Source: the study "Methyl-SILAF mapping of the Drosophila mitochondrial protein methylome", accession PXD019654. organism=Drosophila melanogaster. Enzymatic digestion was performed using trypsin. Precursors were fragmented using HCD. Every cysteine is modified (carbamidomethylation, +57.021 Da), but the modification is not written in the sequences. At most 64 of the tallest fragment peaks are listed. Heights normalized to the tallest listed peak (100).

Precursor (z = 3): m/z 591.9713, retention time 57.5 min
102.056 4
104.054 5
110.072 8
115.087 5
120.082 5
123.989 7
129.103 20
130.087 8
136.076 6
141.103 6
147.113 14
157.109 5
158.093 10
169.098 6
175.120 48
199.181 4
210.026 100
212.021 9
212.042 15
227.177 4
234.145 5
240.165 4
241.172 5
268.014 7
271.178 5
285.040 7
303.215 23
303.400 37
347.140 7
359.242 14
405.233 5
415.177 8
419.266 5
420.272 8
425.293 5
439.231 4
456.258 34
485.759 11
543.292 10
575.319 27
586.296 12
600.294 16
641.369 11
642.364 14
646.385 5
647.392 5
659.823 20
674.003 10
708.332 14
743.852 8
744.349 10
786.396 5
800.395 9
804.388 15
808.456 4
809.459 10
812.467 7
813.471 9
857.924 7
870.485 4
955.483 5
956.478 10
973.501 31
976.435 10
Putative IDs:
#1 RAIDSVRGDNDSEALR [near certain]
Molecular formula: C70H120N26O28
Theoretical neutral mass: 1772.8765 Da
Matched intensity: 39%
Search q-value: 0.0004
From protein: MICOS complex subunit Mic60 (Mitofilin, P91928)
Organism: Drosophila melanogaster
Measured neutral mass: 1772.892 Da
Order not fixed by the main ion series: R1-D4, G8-D9, N10-D11, S12-E13
Peak labels:
102.056 4 imm E
104.054 5 unknown
110.072 8 unknown
115.087 5 unknown
120.082 5 unknown
123.989 7 unknown
129.103 20 unknown
130.087 8 unknown
136.076 6 unknown
141.103 6 unknown
147.113 14 unknown
157.109 5 y1-H2O
158.093 10 y1-NH3
169.098 6 unknown
175.120 48 y1
199.181 4 unknown
210.026 100 unknown
212.021 9 unknown
212.042 15 unknown
227.177 4 unknown
234.145 5 unknown
240.165 4 unknown
241.172 5 unknown
268.014 7 unknown
271.178 5 y2-NH3
285.040 7 unknown
303.215 23 unknown
303.400 37 unknown
347.140 7 unknown
359.242 14 y3
405.233 5 unknown
415.177 8 unknown
419.266 5 unknown
420.272 8 unknown
425.293 5 unknown
439.231 4 b4-NH3
456.258 34 b4
485.759 11 b9²⁺
543.292 10 b5
575.319 27 y5
586.296 12 p-NH3³⁺
600.294 16 b11²⁺
641.369 11 unknown
642.364 14 b6
646.385 5 unknown
647.392 5 unknown
659.823 20 y12²⁺
674.003 10 unknown
708.332 14 b13²⁺
743.852 8 b14²⁺
744.349 10 b14²⁺ isotope
786.396 5 unknown
800.395 9 b15²⁺
804.388 15 y7
808.456 4 unknown
809.459 10 unknown
812.467 7 unknown
813.471 9 unknown
857.924 7 unknown
870.485 4 unknown
955.483 5 unknown
956.478 10 unknown
973.501 31 unknown
976.435 10 y9